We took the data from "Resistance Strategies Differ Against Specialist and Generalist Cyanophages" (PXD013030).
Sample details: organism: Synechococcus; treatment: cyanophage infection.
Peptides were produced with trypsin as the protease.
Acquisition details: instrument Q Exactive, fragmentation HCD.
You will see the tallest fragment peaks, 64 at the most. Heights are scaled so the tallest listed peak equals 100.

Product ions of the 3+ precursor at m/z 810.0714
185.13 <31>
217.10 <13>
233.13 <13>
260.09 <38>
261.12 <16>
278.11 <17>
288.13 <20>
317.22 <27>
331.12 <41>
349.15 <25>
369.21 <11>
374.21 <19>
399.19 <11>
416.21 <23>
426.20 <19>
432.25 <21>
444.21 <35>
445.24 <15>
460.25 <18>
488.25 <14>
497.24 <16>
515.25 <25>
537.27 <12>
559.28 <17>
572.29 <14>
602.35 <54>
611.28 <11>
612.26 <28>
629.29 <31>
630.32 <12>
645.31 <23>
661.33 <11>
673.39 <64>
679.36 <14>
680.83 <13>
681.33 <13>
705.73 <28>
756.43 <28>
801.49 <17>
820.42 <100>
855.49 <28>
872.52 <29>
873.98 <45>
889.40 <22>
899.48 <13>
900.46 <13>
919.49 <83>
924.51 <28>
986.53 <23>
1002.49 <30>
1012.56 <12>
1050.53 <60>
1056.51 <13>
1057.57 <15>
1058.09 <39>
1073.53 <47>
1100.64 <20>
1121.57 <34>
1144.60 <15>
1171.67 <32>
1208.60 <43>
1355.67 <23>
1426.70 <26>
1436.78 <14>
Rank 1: SGDALANPYLAFSAMVM[+15.9949]AGLDGIK (confidence 99%)
Theoretical neutral mass: 2427.1814 Da; Mass error: +4.5 ppm; Matched intensity: 70%; Measured neutral mass: 2427.192 Da
Explained peaks:
185.13 <31> <internal AL>
217.10 <13> <?>
233.13 <13> <internal PY-CO>
260.09 <38> <b3>
261.12 <16> <internal PY>
278.11 <17> <?>
288.13 <20> <?>
317.22 <27> <y3>
331.12 <41> <b4>
349.15 <25> <?>
369.21 <11> <?>
374.21 <19> <internal PYL>
399.19 <11> <?>
416.21 <23> <a5>
426.20 <19> <b5-H2O>
432.25 <21> <y4>
444.21 <35> <b5>
445.24 <15> <internal PYLA>
460.25 <18> <y9++>
488.25 <14> <internal NPYL>
497.24 <16> <b6-H2O>
515.25 <25> <b6>
537.27 <12> <?>
559.28 <17> <?>
572.29 <14> <?>
602.35 <54> <y6>
611.28 <11> <b7-H2O>
612.26 <28> <b7-NH3>
629.29 <31> <b7>
630.32 <12> <?>
645.31 <23> <?>
661.33 <11> <?>
673.39 <64> <y7>
679.36 <14> <?>
680.83 <13> <?>
681.33 <13> <?>
705.73 <28> <?>
756.43 <28> <y8-CH4SO>
801.49 <17> <?>
820.42 <100> <y8>
855.49 <28> <y9-CH4SO>
872.52 <29> <?>
873.98 <45> <?>
889.40 <22> <b9>
899.48 <13> <?>
900.46 <13> <y17++>
919.49 <83> <y9>
924.51 <28> <?>
986.53 <23> <y10-CH4SO>
1002.49 <30> <b10>
1012.56 <12> <?>
1050.53 <60> <y10>
1056.51 <13> <b11-NH3>
1057.57 <15> <y11-CH4SO>
1058.09 <39> <?>
1073.53 <47> <b11>
1100.64 <20> <?>
1121.57 <34> <y11>
1144.60 <15> <y12-CH4SO>
1171.67 <32> <?>
1208.60 <43> <y12>
1355.67 <23> <y13>
1426.70 <26> <y14>
1436.78 <14> <?>